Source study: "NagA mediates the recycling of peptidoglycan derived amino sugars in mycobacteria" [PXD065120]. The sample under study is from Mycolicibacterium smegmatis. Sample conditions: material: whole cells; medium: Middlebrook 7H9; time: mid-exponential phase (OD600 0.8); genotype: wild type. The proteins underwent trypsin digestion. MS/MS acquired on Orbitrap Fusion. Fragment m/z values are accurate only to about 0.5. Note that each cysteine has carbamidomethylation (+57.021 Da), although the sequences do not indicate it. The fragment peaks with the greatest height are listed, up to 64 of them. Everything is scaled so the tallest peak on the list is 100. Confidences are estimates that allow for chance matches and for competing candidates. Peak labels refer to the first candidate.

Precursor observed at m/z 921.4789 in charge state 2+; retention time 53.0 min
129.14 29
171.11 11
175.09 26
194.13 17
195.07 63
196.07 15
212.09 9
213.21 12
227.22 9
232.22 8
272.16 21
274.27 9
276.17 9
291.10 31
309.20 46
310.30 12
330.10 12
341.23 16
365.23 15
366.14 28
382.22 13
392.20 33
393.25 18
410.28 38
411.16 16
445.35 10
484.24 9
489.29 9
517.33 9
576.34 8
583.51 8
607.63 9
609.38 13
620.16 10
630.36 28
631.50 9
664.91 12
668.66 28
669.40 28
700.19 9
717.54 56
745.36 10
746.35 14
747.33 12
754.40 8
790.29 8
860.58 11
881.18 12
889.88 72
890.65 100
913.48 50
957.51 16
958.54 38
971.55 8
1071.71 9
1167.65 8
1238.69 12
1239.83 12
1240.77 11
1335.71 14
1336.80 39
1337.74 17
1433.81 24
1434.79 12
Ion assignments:
175.09 y1
195.07 b2
276.17 y2
291.10 b3-H2O
309.20 b3
330.10 y3-NH3
382.22 a4
392.20 b4-H2O
410.28 b4
489.29 b5-H2O
517.33 y5
576.34 a6
630.36 y6
631.50 y6 M+1
668.66 y13 2+
745.36 y7
754.40 b8-H2O
860.58 y8
957.51 y9
1238.69 y12
1335.71 y13
Hits:
1. HGNTPPPALPDDIVAATR	99%
Precursor error: +0.0 ppm | Explained intensity: 34% | Bond coverage: 12 of 17 | Protein match: Phosphoribosylaminoimidazole-succinocarboxamide synthase (purC, A0R4I0) | Location: 261-278 | Species: Mycolicibacterium smegmatis